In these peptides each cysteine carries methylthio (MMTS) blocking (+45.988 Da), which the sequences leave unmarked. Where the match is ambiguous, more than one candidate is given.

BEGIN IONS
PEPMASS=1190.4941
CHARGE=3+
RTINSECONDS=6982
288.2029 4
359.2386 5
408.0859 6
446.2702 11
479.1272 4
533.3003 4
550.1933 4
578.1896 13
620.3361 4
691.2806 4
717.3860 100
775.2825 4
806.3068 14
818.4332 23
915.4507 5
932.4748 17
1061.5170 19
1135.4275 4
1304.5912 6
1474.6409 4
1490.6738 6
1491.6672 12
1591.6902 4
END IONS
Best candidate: VACEEIDVDDELNNEDETGENEENTPSSSAIR, near certain
Modifications: only the fixed ones
Chemical formula: C140H221N39O66S2
Theoretical neutral mass: 3568.4577 Da
Intensity explained: 91%
Cleavages seen: 16 of 31
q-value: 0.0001
Source protein: Importin subunit beta-4 (KAP123, P40069)
Species: Saccharomyces cerevisiae
Stretches of unproven order: V1-E5, V8-D10, E11-E17, G19-E20, N21-E22, I31-R32
Fragment ions:
288.2029  y2+
359.2386  y3+
408.0859  CEE internal
446.2702  y4+
479.1272  ACEE internal
533.3003  y5+
578.1896  b5+
620.3361  y6+
691.2806  b6+
717.3860  y7+
806.3068  b7+
818.4332  y8+
915.4507  y9-NH3+
932.4748  y9+
1061.5170  y10+
1135.4275  b10+
1304.5912  y12+
1490.6738  y14+
1591.6902  y15+

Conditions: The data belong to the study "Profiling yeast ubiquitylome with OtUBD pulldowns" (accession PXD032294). Species: Saccharomyces cerevisiae. Sample conditions: material: whole cell lysate, affinity pulldown eluate; medium: YPD; time: mid-exponential phase. Digestion enzyme: trypsin. Instrument | Q Exactive.